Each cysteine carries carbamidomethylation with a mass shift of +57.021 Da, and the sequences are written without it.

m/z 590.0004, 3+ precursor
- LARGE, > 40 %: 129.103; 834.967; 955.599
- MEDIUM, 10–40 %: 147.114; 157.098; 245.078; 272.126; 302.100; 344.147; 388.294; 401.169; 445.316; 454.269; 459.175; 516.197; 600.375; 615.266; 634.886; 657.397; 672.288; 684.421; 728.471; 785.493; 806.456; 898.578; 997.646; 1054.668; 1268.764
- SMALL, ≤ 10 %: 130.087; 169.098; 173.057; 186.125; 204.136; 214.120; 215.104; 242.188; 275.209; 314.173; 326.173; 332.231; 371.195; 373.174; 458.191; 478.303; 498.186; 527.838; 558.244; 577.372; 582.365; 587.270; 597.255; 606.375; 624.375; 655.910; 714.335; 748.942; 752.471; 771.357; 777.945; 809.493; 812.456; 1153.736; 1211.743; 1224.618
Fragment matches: no assignments
Top candidate: unknown

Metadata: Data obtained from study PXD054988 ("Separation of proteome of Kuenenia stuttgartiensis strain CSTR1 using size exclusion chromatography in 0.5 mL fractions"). The biological source of the sample is Candidatus Kuenenia stuttgartensis. Conditions of this sample: run type: fraction series; strain: CSTR1; material: cell extract; extract: size exclusion fraction F18 (0.5 mL); fraction: F18. Peptides were generated by digestion with trypsin. MS2 spectra: HCD, acquired on Orbitrap Fusion.